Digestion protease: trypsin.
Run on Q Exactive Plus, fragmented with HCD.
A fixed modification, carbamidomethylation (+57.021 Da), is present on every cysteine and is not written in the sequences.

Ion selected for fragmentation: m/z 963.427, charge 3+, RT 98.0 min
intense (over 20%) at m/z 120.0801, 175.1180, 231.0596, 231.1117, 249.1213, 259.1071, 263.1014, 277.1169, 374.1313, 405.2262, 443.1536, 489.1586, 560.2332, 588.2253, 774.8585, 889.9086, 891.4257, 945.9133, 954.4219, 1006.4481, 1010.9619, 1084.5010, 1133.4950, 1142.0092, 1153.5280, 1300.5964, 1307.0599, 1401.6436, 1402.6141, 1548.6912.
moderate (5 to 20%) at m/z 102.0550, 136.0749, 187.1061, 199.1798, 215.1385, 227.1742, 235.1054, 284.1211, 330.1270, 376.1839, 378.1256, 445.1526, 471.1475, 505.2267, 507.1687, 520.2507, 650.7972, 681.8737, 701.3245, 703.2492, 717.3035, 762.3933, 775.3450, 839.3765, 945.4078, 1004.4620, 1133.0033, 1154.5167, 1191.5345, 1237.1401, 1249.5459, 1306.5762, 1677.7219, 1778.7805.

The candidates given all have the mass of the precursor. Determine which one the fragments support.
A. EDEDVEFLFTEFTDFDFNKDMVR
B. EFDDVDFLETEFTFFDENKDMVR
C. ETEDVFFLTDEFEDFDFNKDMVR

B fits best. How many b and y ions match? 5 for A, 24 for B and 7 for C.

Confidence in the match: secure, 99%
Interpreted peaks:
| m/z | ion |
|---|---|
| 175.1180 | y(1) |
| 405.2262 | y(3) |
| 520.2507 | y(4) |
| 762.3933 | y(6) |
| 891.4257 | y(7) |
| 1006.4481 | y(8) |
| 1153.5280 | y(9) |
| 1300.5964 | y(10) |
| 650.7972 | y(10)²⁺ |
| 1401.6436 | y(11) |
| 701.3245 | y(11)²⁺ |
| 1548.6912 | y(12) |
| 774.8585 | y(12)²⁺ |
| 1677.7219 | y(13) |
| 839.3765 | y(13)²⁺ |
| 1778.7805 | y(14) |
| 889.9086 | y(14)²⁺ |
| 954.4219 | y(15)²⁺ |
| 1010.9619 | y(16)²⁺ |
| 1084.5010 | y(17)²⁺ |
| 1142.0092 | y(18)²⁺ |
| 1191.5345 | y(19)²⁺ |
| 1306.5762 | y(21)²⁺ |
| 277.1169 | b(2) |
| 507.1687 | b(4) |
| 945.4078 | y(15)-H2O²⁺ |
| 945.9133 | y(15)-NH3²⁺ |
| 1133.0033 | y(18)-H2O²⁺ |
| 1133.4950 | y(18)-NH3²⁺ |
| 259.1071 | b(2)-H2O |
| 374.1313 | b(3)-H2O |
| 489.1586 | b(4)-H2O |
| 588.2253 | b(5)-H2O |
| 703.2492 | b(6)-H2O |
| 102.0550 | a(1) |
| 249.1213 | a(2) |
| 231.0596 | internal-DD |
| 235.1054 | internal-FD-CO |
| 263.1014 | internal-FD |
| 330.1270 | internal-DDV |
| 376.1839 | internal-DFL |
| 378.1256 | internal-FDD |
| 445.1526 | internal-DDVD |
| 505.2267 | internal-DFLE |
| 120.0801 | Imm-F |